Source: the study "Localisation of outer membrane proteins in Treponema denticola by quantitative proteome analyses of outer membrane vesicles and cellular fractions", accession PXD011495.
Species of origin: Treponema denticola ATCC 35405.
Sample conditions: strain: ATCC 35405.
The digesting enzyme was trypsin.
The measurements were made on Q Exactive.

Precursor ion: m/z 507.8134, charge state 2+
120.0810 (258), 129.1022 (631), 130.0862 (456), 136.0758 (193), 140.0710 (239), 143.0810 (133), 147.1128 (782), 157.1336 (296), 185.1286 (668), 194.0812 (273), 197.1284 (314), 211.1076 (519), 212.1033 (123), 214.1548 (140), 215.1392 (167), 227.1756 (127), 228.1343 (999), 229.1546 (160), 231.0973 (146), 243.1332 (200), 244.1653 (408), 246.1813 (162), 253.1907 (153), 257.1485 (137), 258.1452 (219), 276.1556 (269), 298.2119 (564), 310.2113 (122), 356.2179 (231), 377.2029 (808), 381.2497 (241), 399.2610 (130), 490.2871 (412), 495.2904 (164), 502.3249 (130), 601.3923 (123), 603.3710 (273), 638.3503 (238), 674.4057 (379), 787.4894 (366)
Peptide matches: {"VQIALLTEK": "high"}
Molecular formula: C46H83N11O14; Precursor mass error: +0.1 ppm; Matched intensity: 69%; Backbone bonds with an ion: 7 of 8; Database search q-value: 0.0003; Source protein: Small ribosomal subunit protein uS15 (rpsO, Q73NW2); Position in protein: 27-35; Observed mass: 1013.612 Da
Fragment ions: 228.1343 b2 | 377.2029 y3 | 147.1128 y1 | 185.1286 internal IA | 129.1022 y1-H2O | 298.2119 internal IAL | 211.1076 b2-NH3 | 130.0862 y1-NH3 | 490.2871 y4 | 674.4057 y6 | 787.4894 y7 | 197.1284 internal LT-H2O | 157.1336 internal IA-CO | 603.3710 y5 | 276.1556 y2 | 258.1452 y2-H2O | 215.1392 internal LT | 231.0973 internal TE | 399.2610 internal ALLT | 227.1756 internal LL